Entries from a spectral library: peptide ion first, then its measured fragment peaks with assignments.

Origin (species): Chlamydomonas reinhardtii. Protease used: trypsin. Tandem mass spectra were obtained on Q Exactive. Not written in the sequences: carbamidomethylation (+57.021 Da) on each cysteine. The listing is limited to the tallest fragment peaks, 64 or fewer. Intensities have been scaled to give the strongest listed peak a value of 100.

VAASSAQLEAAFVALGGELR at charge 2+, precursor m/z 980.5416
284.162 14
311.175 19 b4-H2O
313.202 19
325.157 14
342.172 17
357.187 16
396.954 17
398.206 16 b5-H2O
400.184 16
416.213 14 b5
424.149 16
424.259 19
426.233 14
451.234 14
459.257 16
474.272 16 y4
474.303 17
484.288 25
500.252 16
504.270 29
516.243 18
525.272 15
526.225 15
526.301 15
531.290 64 y5
540.277 34
587.813 17
597.268 22
615.312 41 b7
632.328 21
644.367 100 y6
654.274 16
693.380 17
710.379 26 b8-H2O
715.411 79 y7
728.394 35 b8
737.911 16
786.399 15
801.521 21
803.010 20
814.478 45 y8
815.456 15
829.404 18
831.416 15
839.421 17 b9-H2O
857.432 31 b9
858.432 44
867.475 19
868.419 18
873.454 16
911.444 29 b10-NH3
961.549 75 y9
964.027 16
999.515 29 b11
1032.580 68 y10
1060.537 23
1076.534 14
1103.623 81 y11
1126.536 15
1149.610 22
1232.669 45 y12
1430.766 15
1473.824 14 y14
1474.815 21 y14 M+1
Chance of being right: 0.90

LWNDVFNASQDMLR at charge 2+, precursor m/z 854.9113
229.161 3
239.082 4
269.137 6
273.178 6
294.117 5
295.165 4
301.154 4
362.168 5 internal DVF
382.110 4
399.124 4
399.140 6
419.248 10 y3
442.233 4
447.165 4
449.227 4
469.318 4
512.228 4
529.235 4 b4
529.253 6
530.247 4
534.234 5
562.264 4
566.253 5
583.286 10
600.309 14 a5
617.284 4
628.308 11 b5
639.806 4
661.285 3
662.285 5
662.326 11 y5
703.337 6
720.795 5
730.342 4
734.051 5
749.360 33 y6
776.381 4
781.833 4
787.865 4
796.854 3
800.416 4
820.349 5
820.398 22 y7
830.341 6
837.896 5
845.375 4
846.388 6 prec-NH3++
857.430 7
890.422 6
898.389 4
917.413 5 y8-NH3
934.440 48 y8
945.412 4
960.462 7 b8
998.483 3
1081.505 51 y9
1082.477 11
1133.533 5
1134.516 4
1180.580 3 y10
1181.571 6
1285.592 12
1409.656 16 y12
1710.750 100
Chance of being right: 0.99

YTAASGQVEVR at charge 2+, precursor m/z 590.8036
237.132 9
265.122 27 b2
291.169 14
318.082 21
318.090 11
344.190 14 y6++
356.206 6
394.234 13
414.225 21 y8-H2O++
462.196 13
469.104 11
484.270 12
486.264 15
491.264 28
500.763 16 y10-NH3++
502.296 13 y4
503.768 16
504.268 41
506.148 17
510.271 21
514.264 7
524.252 3
526.185 15
541.227 23
554.755 14
560.273 16
561.324 18
568.308 8
572.725 10
581.276 17
582.293 21 prec-NH3++
594.230 10
596.338 3
623.305 5
644.268 14
653.376 11
680.296 8
687.381 52 y6
688.560 4
689.353 7
715.413 10
725.374 12
745.369 12
774.409 99 y7
778.373 10 b8
795.410 10
810.408 15
814.468 13
819.412 20
828.415 9 y8-NH3
845.453 13 y8
846.423 5
847.458 7
886.456 17
909.466 7
916.479 64
916.490 100 y9
927.256 9
1004.295 3
1006.533 33
1015.478 14
1017.541 6 y10
1018.535 7
1027.506 10
Chance of being right: 0.99